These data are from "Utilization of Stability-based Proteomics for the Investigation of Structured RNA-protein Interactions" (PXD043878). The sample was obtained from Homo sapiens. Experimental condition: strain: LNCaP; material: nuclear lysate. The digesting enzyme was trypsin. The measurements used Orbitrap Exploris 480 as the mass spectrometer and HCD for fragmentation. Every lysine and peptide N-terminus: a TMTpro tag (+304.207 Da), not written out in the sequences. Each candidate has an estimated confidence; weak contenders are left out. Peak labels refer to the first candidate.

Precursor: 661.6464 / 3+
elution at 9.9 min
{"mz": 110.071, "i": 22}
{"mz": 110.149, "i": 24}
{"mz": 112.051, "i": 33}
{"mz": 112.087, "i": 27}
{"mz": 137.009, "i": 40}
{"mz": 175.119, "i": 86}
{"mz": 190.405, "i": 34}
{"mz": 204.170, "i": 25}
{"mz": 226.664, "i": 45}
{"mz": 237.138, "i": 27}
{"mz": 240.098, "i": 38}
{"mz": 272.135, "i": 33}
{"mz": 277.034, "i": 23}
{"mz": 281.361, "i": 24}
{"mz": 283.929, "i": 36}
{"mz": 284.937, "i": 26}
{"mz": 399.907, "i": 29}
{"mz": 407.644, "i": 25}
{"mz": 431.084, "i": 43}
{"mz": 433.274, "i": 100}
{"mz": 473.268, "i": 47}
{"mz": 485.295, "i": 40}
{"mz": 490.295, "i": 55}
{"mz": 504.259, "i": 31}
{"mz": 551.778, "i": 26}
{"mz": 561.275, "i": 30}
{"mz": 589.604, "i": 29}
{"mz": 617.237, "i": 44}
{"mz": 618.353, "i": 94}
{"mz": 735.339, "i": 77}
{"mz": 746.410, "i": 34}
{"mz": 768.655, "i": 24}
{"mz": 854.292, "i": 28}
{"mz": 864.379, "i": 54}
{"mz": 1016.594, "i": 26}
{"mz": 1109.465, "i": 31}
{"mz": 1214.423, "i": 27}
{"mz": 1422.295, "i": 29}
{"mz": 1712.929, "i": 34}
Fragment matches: 175.119 y1, 561.275 y6, 735.339 y8, 864.379 y9, 1109.465 y11, 433.274 b1, 490.295 b2, 618.353 b3, 746.410 b4, 272.135 y3-NH3, 473.268 b2-NH3, 112.087 imm(R-NH3)
Best hit: QGQQQNMESSGSQGGR (very strong)
Modifications: only the fixed ones
Formula: C70[13C]7H128N26[15N]2O31S
Backbone bonds with an ion: 9 of 15
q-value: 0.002
Protein match: TATA-binding protein-associated factor 2N (TAF15, Q92804)
Observed mass: 1981.917 Da